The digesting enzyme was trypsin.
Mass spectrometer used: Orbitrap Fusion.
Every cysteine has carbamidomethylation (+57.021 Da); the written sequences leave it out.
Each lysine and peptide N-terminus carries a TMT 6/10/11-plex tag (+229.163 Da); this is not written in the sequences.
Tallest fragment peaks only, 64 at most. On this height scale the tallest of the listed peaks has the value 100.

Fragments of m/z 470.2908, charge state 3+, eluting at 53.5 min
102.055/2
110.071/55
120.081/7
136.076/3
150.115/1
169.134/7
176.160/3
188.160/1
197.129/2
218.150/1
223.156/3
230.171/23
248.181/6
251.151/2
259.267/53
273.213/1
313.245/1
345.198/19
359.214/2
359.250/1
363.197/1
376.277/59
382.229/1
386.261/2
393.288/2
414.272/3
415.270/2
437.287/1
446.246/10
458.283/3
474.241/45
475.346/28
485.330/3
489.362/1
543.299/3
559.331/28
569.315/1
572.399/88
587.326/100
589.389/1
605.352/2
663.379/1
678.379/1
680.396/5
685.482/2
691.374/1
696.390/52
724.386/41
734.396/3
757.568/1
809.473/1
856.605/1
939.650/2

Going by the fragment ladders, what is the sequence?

Precursor m/z = 470.2908, charge = 3+, neutral mass = 1407.851 Da.

The y series goes from the C-terminus, and its starting value is water plus a proton (19.018):
y1 376.277: +357.259 = K(+229.16)
y2 475.346: +99.069 = V
y3 572.399: +97.053 = P
y4 685.482: +113.083 = L/I
Intact peptide (MH+) less the final y ion: 723.38 = a stretch that the mass alone does not identify

With a proton (1.007) as the starting point, the b ladder from the N-terminus reads:
b1 345.198: +344.191 = a mass that would fit D, after taking off the terminal +229.16
b2 474.241: +129.043 = E
b3 587.326: +113.085 = L/I
b4 724.386: +137.060 = H

Sequence with mass gaps: <gap 344.191>ELHLPVK. Any L could be I.

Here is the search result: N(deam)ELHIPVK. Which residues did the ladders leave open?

The gap of 344.191 is (tmt)-N(deam), calculated 344.190.
Whole peptide: calculated 1407.849 Da, measured 1407.851.

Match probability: 0.99
Ion assignments: 102.055: imm(E), 110.071: imm(H), 169.134: int(PV-CO), 197.129: int(PV), 223.156: int(LH-CO), 230.171: whole tag, 251.151: int(LH), 345.198: b1, 359.250: y1-NH3, 376.277: y1, 446.246: a2, 474.241: b2, 475.346: y2, 559.331: a3, 569.315: b3-H2O, 572.399: y3, 587.326: b3, 685.482: y4, 696.390: a4, 724.386: b4